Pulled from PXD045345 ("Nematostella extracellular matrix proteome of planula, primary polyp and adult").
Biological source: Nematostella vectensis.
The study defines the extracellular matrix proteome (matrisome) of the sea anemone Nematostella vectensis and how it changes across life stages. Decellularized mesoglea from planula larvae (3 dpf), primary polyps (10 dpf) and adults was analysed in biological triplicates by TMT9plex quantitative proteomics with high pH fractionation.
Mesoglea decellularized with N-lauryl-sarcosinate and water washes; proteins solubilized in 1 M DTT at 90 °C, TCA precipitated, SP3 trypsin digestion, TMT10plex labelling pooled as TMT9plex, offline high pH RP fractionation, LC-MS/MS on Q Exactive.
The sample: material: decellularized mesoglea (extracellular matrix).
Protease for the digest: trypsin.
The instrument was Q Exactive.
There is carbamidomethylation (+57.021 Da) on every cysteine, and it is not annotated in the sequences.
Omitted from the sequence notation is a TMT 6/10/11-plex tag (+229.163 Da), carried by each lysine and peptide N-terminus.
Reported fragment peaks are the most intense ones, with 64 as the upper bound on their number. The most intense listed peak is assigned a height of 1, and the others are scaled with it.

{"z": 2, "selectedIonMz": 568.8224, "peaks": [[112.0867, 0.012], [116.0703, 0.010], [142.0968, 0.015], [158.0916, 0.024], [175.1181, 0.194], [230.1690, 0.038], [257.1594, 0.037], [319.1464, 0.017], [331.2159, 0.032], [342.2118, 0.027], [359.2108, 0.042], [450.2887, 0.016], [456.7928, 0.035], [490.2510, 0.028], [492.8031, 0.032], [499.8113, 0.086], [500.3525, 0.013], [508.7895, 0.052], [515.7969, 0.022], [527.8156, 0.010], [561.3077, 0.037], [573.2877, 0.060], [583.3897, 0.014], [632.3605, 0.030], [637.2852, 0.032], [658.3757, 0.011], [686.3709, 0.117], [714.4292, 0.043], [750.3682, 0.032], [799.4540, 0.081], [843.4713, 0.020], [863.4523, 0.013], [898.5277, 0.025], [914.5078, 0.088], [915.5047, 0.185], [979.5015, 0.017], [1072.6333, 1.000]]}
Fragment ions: 175.1181 y1 | 500.3525 y4 | 359.2108 b1 | 490.2510 b2 | 637.2852 b3 | 750.3682 b4 | 863.4523 b5 | 158.0916 y1-17 | 257.1594 y2-17 | 583.3897 y5-64 | 714.4292 y6-64 | 573.2877 b3-64 | 686.3709 b4-64 | 799.4540 b5-64 | 898.5277 b6-64 | 331.2159 a1 | 112.0867 R-17 immonium | 230.1690 cleaved tag
Leading candidate: EMM[Oxidation]IIVR 98%
Mods: oxidation on M3; Mass error: +0.5 ppm; Explained intensity: 33%; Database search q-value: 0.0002; Order not fixed by the main ion series: none